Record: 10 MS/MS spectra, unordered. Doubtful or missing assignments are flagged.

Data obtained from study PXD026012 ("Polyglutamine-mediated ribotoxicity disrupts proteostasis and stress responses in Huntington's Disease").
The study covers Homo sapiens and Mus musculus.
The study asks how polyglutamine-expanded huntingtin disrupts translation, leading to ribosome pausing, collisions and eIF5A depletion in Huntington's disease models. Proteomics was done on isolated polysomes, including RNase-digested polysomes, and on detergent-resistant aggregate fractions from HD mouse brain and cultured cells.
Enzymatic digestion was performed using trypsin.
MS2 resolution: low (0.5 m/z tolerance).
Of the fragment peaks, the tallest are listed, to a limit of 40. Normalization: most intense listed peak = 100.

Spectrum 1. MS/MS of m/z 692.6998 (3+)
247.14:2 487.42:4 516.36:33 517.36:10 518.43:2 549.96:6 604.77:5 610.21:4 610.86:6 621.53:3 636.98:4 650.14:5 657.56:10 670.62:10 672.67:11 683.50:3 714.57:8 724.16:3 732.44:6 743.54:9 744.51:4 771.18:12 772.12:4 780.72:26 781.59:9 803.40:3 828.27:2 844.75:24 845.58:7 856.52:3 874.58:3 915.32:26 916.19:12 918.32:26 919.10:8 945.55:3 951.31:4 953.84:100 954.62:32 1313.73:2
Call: FVPFAAVAAAN[+0.9840]C[+57.0215]INIPLMR, probability 65% or FVPFAAVAAANC[+57.0215]IN[+0.9840]IPLMR, probability 15% or FVPFAAVAAANC[+57.0215]INIPLMR at M+1, probability 10%
Ions assigned under the best match:
247.14 2 b2
487.42 4 ?
516.36 33 y4
517.36 10 y4 13C
518.43 2 ?
549.96 6 ?
604.77 5 ?
610.21 4 ?
610.86 6 b12^2
621.53 3 ?
636.98 4 ?
650.14 5 ?
657.56 10 ?
670.62 10 ?
672.67 11 y12^2
683.50 3 ?
714.57 8 ?
724.16 3 ?
732.44 6 b7
743.54 9 y6
744.51 4 y6 13C
771.18 12 ?
772.12 4 ?
780.72 26 b15^2
781.59 9 ?
803.40 3 b8
828.27 2 ?
844.75 24 ?
845.58 7 ?
856.52 3 ?
874.58 3 b9
915.32 26 y17^2
916.19 12 ?
918.32 26 ?
919.10 8 ?
945.55 3 b10
951.31 4 ?
953.84 100 ?
954.62 32 ?
1313.73 2 ?

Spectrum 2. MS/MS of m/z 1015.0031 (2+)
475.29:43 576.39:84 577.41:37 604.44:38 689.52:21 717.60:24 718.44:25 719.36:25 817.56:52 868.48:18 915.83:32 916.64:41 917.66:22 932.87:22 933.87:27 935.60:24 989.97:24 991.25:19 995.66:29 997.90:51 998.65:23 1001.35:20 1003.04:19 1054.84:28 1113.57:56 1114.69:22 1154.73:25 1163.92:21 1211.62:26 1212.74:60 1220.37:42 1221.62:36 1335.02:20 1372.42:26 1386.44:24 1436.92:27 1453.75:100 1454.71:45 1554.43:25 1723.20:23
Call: [+43.0058]-GLAEDIENEVVQITWNR, probability 35% or anything else, probability 65%
Ions assigned:
475.29 43 y3
576.39 84 y4
577.41 37 y4 13C
604.44 38 ?
689.52 21 y5
717.60 24 ?
718.44 25 ?
719.36 25 ?
817.56 52 y6
868.48 18 b8-17
915.83 32 ?
916.64 41 y7
917.66 22 y7 13C
932.87 22 ?
933.87 27 ?
935.60 24 ?
989.97 24 ?
991.25 19 ?
995.66 29 ?
997.90 51 ?
998.65 23 ?
1001.35 20 ?
1003.04 19 ?
1054.84 28 ?
1113.57 56 b10
1114.69 22 b10 13C
1154.73 25 ?
1163.92 21 ?
1211.62 26 ?
1212.74 60 b11
1220.37 42 ?
1221.62 36 ?
1335.02 20 ?
1372.42 26 ?
1386.44 24 ?
1436.92 27 ?
1453.75 100 b13
1454.71 45 b13 13C
1554.43 25 ?
1723.20 23 ?

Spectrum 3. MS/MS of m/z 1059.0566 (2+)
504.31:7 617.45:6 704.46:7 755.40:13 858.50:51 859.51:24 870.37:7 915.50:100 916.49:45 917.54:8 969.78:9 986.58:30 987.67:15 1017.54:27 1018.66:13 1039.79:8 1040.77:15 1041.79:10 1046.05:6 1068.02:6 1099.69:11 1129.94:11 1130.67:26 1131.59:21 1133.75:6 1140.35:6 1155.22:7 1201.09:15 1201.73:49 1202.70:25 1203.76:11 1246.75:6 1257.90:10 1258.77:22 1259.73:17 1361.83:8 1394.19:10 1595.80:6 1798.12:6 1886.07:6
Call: [+43.0058]-SLLQSALDFLAGPGSLGGASGR, probability 40% or anything else, probability 60%
Ions assigned:
504.31 7 y6
617.45 6 y7
704.46 7 y8
755.40 13 ?
858.50 51 y10
859.51 24 y10 13C
870.37 7 ?
915.50 100 y11
916.49 45 y11 13C
917.54 8 ?
969.78 9 ?
986.58 30 y12
987.67 15 y12 13C
1017.54 27 ?
1018.66 13 ?
1039.79 8 ?
1040.77 15 ?
1041.79 10 ?
1046.05 6 ?
1068.02 6 ?
1099.69 11 y13
1129.94 11 ?
1130.67 26 ?
1131.59 21 ?
1133.75 6 ?
1140.35 6 ?
1155.22 7 ?
1201.09 15 ?
1201.73 49 ?
1202.70 25 b11
1203.76 11 b11 13C
1246.75 6 y14
1257.90 10 ?
1258.77 22 ?
1259.73 17 b12
1361.83 8 y15
1394.19 10 ?
1595.80 6 b16-18
1798.12 6 ?
1886.07 6 b20

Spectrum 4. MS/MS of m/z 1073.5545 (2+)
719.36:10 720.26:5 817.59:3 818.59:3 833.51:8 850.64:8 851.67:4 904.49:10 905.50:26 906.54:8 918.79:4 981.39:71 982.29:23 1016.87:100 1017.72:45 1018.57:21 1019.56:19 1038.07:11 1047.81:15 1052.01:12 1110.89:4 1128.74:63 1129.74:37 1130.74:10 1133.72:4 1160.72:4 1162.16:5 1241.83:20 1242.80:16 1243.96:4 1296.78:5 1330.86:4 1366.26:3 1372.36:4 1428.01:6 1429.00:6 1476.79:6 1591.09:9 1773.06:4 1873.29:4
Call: [+43.0058]-AAPC[+57.0215]IYWLPLTDSQIVQK, probability 85% or anything else, probability 15%
PTMs: carbamylation on the N-terminus and carbamidomethylation on C4
Precursor mass error: +0.7 ppm
Intensity explained: 66%
Bonds covered: 9 of 17
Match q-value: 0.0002
Taxon: Homo sapiens
Ions assigned:
719.36 10 b6
720.26 5 b6 13C
817.59 3 y7
818.59 3 ?
833.51 8 ?
850.64 8 ?
851.67 4 ?
904.49 10 ?
905.50 26 b7
906.54 8 b7 13C
918.79 4 y8
981.39 71 y16^2
982.29 23 ?
1016.87 100 y17^2
1017.72 45 ?
1018.57 21 b8
1019.56 19 ?
1038.07 11 ?
1047.81 15 ?
1052.01 12 ?
1110.89 4 ?
1128.74 63 y10
1129.74 37 y10 13C
1130.74 10 ?
1133.72 4 ?
1160.72 4 ?
1162.16 5 ?
1241.83 20 y11
1242.80 16 y11 13C
1243.96 4 ?
1296.78 5 ?
1330.86 4 ?
1366.26 3 ?
1372.36 4 ?
1428.01 6 y12
1429.00 6 y12 13C
1476.79 6 ?
1591.09 9 y13
1773.06 4 b15
1873.29 4 ?

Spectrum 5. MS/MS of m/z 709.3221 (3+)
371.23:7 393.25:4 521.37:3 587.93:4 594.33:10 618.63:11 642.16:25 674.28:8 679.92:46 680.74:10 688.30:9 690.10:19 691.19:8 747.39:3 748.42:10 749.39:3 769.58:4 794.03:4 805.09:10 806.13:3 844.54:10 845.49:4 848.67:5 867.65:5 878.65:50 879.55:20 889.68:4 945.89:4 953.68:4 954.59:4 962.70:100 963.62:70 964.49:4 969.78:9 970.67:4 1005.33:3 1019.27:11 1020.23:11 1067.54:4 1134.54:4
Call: TDKSSASAPDVDDPEAFPALA plus a sodium ion in place of a proton (+21.982 Da), site not determined, probability 40% or anything else, probability 60%
Ions assigned:
371.23 7 y4
393.25 4 ?
521.37 3 b11-18^2
587.93 4 b12^2
594.33 10 ?
618.63 11 ?
642.16 25 ?
674.28 8 ?
679.92 46 ?
680.74 10 ?
688.30 9 ?
690.10 19 ?
691.19 8 ?
747.39 3 ?
748.42 10 b8
749.39 3 b8 13C
769.58 4 b15^2
794.03 4 ?
805.09 10 b16^2
806.13 3 ?
844.54 10 ?
845.49 4 ?
848.67 5 ?
867.65 5 ?
878.65 50 b17^2
879.55 20 ?
889.68 4 ?
945.89 4 ?
953.68 4 ?
954.59 4 ?
962.70 100 b19^2
963.62 70 ?
964.49 4 ?
969.78 9 ?
970.67 4 ?
1005.33 3 ?
1019.27 11 b20^2
1020.23 11 ?
1067.54 4 y10
1134.54 4 ?

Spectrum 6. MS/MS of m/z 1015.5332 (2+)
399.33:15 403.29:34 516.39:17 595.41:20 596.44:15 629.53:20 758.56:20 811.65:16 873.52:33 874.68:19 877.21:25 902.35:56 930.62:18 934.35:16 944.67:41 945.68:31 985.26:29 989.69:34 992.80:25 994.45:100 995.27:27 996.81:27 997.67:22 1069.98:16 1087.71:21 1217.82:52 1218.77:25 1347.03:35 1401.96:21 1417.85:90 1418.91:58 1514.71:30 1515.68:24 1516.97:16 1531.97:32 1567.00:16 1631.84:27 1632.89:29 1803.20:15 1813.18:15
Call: NIK[+43.0058]TIAEC[+57.0215]LADELINAAK, probability 90%
PTMs: carbamylation on K3 and carbamidomethylation on C8
Precursor mass error: +0.2 ppm
Intensity explained: 62%
Bonds covered: 12 of 17
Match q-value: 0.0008
Ions assigned:
399.33 15 b3
403.29 34 y4
516.39 17 y5
595.41 20 b5-18
596.44 15 ?
629.53 20 y6
758.56 20 y7
811.65 16 ?
873.52 33 y8
874.68 19 y8 13C
877.21 25 ?
902.35 56 y16^2
930.62 18 ?
934.35 16 ?
944.67 41 y9
945.68 31 y9 13C
985.26 29 ?
989.69 34 ?
992.80 25 ?
994.45 100 ?
995.27 27 ?
996.81 27 ?
997.67 22 ?
1069.98 16 ?
1087.71 21 ?
1217.82 52 y11
1218.77 25 y11 13C
1347.03 35 y12
1401.96 21 b12
1417.85 90 y13
1418.91 58 y13 13C
1514.71 30 b13
1515.68 24 b13 13C
1516.97 16 ?
1531.97 32 ?
1567.00 16 ?
1631.84 27 y15
1632.89 29 y15 13C
1803.20 15 y16
1813.18 15 b16

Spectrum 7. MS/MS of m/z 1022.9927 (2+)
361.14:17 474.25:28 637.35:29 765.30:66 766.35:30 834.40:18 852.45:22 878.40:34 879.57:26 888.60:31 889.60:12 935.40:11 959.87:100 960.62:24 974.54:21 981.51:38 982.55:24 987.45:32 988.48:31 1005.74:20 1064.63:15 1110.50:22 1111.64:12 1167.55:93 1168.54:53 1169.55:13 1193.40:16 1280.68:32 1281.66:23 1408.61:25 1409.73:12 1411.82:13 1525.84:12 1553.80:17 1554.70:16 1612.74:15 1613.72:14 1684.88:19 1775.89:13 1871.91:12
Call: [+57.0215]-VLYSNMLGEENTYLWR, probability 75% or anything else, probability 25%
Ions assigned:
361.14 17 y2
474.25 28 y3
637.35 29 y4
765.30 66 b6
766.35 30 b6 13C
834.40 18 y6-18
852.45 22 y6
878.40 34 b7
879.57 26 ?
888.60 31 y14^2
889.60 12 ?
935.40 11 b8
959.87 100 ?
960.62 24 ?
974.54 21 ?
981.51 38 y7
982.55 24 y7 13C
987.45 32 ?
988.48 31 ?
1005.74 20 ?
1064.63 15 b9
1110.50 22 y8
1111.64 12 y8 13C
1167.55 93 y9
1168.54 53 y9 13C
1169.55 13 ?
1193.40 16 ?
1280.68 32 y10
1281.66 23 y10 13C
1408.61 25 b12
1409.73 12 b12 13C
1411.82 13 y11
1525.84 12 y12
1553.80 17 b13-18
1554.70 16 ?
1612.74 15 y13
1613.72 14 y13 13C
1684.88 19 b14
1775.89 13 y14
1871.91 12 y15-17

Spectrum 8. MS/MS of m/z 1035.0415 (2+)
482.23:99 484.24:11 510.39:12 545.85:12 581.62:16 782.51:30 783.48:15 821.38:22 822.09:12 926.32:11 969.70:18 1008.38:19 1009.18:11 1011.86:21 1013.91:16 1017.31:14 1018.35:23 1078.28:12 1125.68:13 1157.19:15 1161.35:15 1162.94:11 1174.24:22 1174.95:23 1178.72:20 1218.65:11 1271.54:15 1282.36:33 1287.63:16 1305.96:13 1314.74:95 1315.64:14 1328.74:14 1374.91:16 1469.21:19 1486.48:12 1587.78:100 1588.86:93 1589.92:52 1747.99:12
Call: unknown

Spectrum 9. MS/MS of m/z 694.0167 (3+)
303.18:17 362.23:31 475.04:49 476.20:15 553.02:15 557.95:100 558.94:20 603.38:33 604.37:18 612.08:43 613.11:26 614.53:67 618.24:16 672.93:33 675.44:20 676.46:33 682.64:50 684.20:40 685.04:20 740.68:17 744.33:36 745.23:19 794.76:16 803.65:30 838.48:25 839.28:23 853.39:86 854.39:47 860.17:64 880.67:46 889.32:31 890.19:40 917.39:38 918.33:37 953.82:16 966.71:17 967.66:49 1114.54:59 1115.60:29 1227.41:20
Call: [+57.0215]-NMAEQIIQEIYSQIQSK, probability 60% or NM[+57.0215]AEQIIQEIYSQIQSK, probability 10% or anything else, probability 30%
Ions assigned under the best match:
303.18 17 b2
362.23 31 y3
475.04 49 ?
476.20 15 ?
553.02 15 ?
557.95 100 b9^2
558.94 20 ?
603.38 33 y5
604.37 18 ?
612.08 43 y10^2
613.11 26 ?
614.53 67 b10^2
618.24 16 ?
672.93 33 ?
675.44 20 ?
676.46 33 ?
682.64 50 ?
684.20 40 ?
685.04 20 ?
740.68 17 ?
744.33 36 b6
745.23 19 b6 13C
794.76 16 ?
803.65 30 b13^2
838.48 25 ?
839.28 23 ?
853.39 86 y7
854.39 47 y7 13C
860.17 64 b14^2
880.67 46 ?
889.32 31 y15^2
890.19 40 ?
917.39 38 ?
918.33 37 ?
953.82 16 ?
966.71 17 ?
967.66 49 b16^2
1114.54 59 b9
1115.60 29 b9 13C
1227.41 20 ?

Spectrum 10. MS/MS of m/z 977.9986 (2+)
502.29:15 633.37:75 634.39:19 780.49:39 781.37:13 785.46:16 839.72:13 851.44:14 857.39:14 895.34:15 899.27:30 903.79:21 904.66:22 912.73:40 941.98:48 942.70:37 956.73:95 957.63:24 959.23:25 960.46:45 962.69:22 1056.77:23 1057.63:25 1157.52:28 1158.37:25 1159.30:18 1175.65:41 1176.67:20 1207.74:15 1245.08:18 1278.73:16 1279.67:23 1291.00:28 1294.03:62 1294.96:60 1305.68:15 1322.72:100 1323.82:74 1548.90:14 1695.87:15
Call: K[+43.0058]LTGKDVNFEFPEFQL, probability 45% or KLTGK[+43.0058]DVNFEFPEFQL, probability 35% or [+43.0058]-KLTGKDVNFEFPEFQL, probability 5% or anything else, probability 15%
Taxon: Homo sapiens
Ions assigned under the best match:
502.29 15 ?
633.37 75 y5
634.39 19 y5 13C
780.49 39 y6
781.37 13 y6 13C
785.46 16 b7
839.72 13 ?
851.44 14 ?
857.39 14 ?
895.34 15 ?
899.27 30 ?
903.79 21 ?
904.66 22 ?
912.73 40 b15^2
941.98 48 ?
942.70 37 ?
956.73 95 ?
957.63 24 ?
959.23 25 ?
960.46 45 ?
962.69 22 ?
1056.77 23 ?
1057.63 25 ?
1157.52 28 ?
1158.37 25 ?
1159.30 18 ?
1175.65 41 b10
1176.67 20 b10 13C
1207.74 15 ?
1245.08 18 ?
1278.73 16 ?
1279.67 23 ?
1291.00 28 ?
1294.03 62 ?
1294.96 60 ?
1305.68 15 b11-17
1322.72 100 b11
1323.82 74 b11 13C
1548.90 14 b13
1695.87 15 b14